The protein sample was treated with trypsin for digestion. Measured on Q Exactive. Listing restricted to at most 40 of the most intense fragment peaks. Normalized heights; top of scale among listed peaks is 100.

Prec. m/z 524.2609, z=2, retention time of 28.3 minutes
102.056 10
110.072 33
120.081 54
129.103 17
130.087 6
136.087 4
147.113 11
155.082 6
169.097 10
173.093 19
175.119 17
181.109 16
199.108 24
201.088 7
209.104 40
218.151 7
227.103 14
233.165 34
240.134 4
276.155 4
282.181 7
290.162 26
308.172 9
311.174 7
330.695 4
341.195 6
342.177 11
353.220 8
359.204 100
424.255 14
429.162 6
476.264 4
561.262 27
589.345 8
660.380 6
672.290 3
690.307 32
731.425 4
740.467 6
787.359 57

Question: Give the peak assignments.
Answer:
  359.20 y3
  787.36 y7
  120.08 imm. F
  233.17 a2
  690.31 y6
  561.26 y5
  199.11 PE-CO internal
  175.12 y1
  227.10 PE internal
  342.18 y3-NH3
  102.06 imm. E
  341.20 y3-H2O
  429.16 PESD internal
  672.29 y6-H2O

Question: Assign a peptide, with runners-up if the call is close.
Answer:
- FIPESDPSR [0.99]
Probable second peptide in the scan: HAVPAIAAVAK (2+), giving y1 147.11, b2 209.10, y2 218.15, b3 308.17, b5 476.26, b6 589.35, b7 660.38, b8 731.43, y8 740.47